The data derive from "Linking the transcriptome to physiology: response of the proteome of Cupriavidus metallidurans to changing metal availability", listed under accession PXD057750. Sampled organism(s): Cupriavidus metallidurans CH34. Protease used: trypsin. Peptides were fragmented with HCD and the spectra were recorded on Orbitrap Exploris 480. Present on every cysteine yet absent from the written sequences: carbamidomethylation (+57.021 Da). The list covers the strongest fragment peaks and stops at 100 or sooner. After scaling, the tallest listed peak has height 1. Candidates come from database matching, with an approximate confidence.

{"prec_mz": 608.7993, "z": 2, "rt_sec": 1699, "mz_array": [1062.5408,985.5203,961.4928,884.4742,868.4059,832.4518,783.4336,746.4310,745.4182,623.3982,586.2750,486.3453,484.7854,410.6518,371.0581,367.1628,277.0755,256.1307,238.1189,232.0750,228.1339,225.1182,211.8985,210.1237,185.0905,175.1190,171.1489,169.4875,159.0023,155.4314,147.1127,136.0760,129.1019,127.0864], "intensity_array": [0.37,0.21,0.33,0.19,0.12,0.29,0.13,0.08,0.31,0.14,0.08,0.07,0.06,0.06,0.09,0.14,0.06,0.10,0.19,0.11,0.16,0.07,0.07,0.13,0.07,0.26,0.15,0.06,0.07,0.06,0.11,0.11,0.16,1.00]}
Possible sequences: {"ACTTCHVIVR": "99%"}
PTMs: only the fixed ones; Chemical formula: C49H85N17O15S2; Monoisotopic mass: 1215.5852 Da; Precursor error: -1.0 ppm; Intensity explained: 20%; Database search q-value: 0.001; Taxon: Cupriavidus metallidurans; Neutral mass: 1215.584 Da; Peptide ends: one end was not made by the enzyme
Peak identities: y1 at 175.1190 | b2 at 232.0750 | y4 at 486.3453 | y5 at 623.3982 | y6 at 783.4336 | y7 at 884.4742 | y8 at 985.5203